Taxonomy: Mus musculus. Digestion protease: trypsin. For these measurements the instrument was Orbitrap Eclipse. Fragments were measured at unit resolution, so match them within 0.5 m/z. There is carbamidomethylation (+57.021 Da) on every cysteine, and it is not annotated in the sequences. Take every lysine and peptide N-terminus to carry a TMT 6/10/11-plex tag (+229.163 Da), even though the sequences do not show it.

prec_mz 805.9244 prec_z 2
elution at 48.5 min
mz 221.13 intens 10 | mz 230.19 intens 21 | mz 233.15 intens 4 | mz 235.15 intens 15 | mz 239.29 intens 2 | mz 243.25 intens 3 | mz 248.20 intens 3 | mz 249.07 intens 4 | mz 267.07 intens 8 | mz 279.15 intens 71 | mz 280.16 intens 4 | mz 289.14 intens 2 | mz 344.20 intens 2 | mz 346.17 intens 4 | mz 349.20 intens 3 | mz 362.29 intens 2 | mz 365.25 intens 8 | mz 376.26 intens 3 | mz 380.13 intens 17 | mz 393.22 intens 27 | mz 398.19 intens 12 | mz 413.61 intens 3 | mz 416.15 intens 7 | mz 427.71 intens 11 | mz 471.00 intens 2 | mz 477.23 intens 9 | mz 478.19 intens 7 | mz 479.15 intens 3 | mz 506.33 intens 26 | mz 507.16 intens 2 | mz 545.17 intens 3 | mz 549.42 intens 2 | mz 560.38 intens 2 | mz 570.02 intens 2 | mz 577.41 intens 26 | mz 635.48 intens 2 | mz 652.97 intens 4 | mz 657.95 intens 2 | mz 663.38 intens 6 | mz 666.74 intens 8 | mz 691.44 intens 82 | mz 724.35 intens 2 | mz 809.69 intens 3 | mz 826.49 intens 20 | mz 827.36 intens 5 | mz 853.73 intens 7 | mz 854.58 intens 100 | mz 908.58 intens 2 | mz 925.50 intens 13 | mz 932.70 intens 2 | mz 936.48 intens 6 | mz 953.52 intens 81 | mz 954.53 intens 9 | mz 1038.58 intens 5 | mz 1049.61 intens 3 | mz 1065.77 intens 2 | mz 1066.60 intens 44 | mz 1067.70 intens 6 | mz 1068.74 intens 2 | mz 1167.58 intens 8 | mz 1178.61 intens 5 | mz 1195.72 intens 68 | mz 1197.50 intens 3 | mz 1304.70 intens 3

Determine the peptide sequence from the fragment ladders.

The neutral mass of the precursor (m/z 805.9244, 2+) is 1609.834 Da.

From a start of water plus a proton (19.018), the y ions read from the C-terminal end:
y2 279.15: +260.13 = perhaps E + M, or F + L/I, or L/I + M(+15.99), or P + Y (order unknown)
y3 416.15: +137.00 = H
y4 545.17: +129.02 = E
How far from the last y ion to MH+? 1065.67 = residues left unassigned

The b series goes from the N-terminus, and its starting value is a proton (1.007):
b1 393.22: +392.21 = Y with the terminal +229.16
b2 506.33: +113.11 = L/I
b3 577.41: +71.08 = A
b4 691.44: +114.03 = N
b5 854.58: +163.14 = Y
b6 953.52: +98.94 = V
b7 1066.60: +113.08 = L/I
b8 1195.72: +129.12 = E
The gap from the last b ion to the whole peptide (MH+, less water) is 397.11, which corresponds to residues left unassigned

These steps get as far as YLANYVLEH[260.13 Da], leaving the gaps open. I and L are not distinguished.

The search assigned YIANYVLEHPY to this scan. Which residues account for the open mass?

PY weighs 260.116, for the gap of 260.13.
Whole peptide: calculated 1609.834 Da, measured 1609.834.

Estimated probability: 99%
Peak annotations: 279.15 is y2; 365.25 is a1; 393.22 is b1; 398.19 is y3-H2O; 416.15 is y3; 506.33 is b2; 507.16 is b2 13C; 545.17 is y4; 549.42 is a3; 560.38 is b3-NH3; 577.41 is b3; 663.38 is a4; 691.44 is b4; 826.49 is a5; 854.58 is b5; 925.50 is a6; 936.48 is b6-NH3; 953.52 is b6; 954.53 is b6 13C; 1049.61 is b7-NH3; 1066.60 is b7; 1067.70 is b7 13C; 1167.58 is a8; 1178.61 is b8-NH3; 1195.72 is b8; 1304.70 is a9